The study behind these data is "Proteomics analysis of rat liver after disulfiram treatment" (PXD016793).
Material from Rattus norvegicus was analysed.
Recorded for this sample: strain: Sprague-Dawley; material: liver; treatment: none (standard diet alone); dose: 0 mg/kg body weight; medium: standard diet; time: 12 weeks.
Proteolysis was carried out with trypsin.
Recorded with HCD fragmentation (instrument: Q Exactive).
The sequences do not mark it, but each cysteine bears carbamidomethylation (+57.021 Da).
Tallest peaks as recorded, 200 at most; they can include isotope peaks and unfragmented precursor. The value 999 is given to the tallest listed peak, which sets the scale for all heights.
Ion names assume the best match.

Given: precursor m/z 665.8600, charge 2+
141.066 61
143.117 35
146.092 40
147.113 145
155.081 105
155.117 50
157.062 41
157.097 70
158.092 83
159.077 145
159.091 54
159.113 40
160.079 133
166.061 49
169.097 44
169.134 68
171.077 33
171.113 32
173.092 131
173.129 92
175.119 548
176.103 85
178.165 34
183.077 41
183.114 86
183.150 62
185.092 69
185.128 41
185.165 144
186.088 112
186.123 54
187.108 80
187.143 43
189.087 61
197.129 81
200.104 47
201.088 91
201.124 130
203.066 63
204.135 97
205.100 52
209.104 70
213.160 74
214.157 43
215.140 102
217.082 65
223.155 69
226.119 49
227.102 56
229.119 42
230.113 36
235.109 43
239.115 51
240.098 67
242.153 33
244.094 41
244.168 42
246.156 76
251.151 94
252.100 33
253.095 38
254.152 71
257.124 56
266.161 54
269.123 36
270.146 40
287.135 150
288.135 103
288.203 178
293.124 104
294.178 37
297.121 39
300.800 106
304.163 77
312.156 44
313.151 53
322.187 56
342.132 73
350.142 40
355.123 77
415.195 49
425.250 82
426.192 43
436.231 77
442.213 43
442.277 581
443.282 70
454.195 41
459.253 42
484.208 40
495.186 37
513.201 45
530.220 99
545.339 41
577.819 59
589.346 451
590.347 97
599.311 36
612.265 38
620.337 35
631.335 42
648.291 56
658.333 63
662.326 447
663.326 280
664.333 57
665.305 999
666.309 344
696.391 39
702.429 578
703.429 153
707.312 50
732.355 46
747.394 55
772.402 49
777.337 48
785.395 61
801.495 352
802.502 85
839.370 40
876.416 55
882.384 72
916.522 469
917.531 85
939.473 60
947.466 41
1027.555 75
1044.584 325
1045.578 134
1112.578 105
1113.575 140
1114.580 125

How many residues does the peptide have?
Residues: 12.

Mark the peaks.
- 141.066: b2-18
- 143.117: VA-28 internal
- 158.092: y1-17
- 159.077: b2
- 169.134: PV-28 internal
- 171.113: VA internal
- 175.119: y1
- 185.165: VL-28 internal
- 186.088: GQ internal
- 197.129: PV internal
- 213.160: VL internal
- 244.094: QD internal
- 246.156: y2
- 257.124: QQ internal
- 269.123: b3-18
- 287.135: b3
- 415.195: b4
- 425.250: y4-17
- 442.277: y4
- 443.282: y4+i
- 530.220: b5
- 577.819: y10-18^2
- 589.346: y5
- 590.347: y5+i
- 612.265: b6-17
- 702.429: y6
- 703.429: y6+i
- 801.495: y7
- 802.502: y7+i
- 916.522: y8
- 917.531: y8+i
- 1027.555: y9-17
- 1044.584: y9

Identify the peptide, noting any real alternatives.
TGQQDVLFPVAR [99%]

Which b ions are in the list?
b2, b3, b4 and b5.

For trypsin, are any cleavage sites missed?
No.

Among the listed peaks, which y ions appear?
y1, y2, y4, y5, y6, y7, y8 and y9.

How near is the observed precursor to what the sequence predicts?
The m/z calculates to 665.8593, so the error is +1.0 ppm.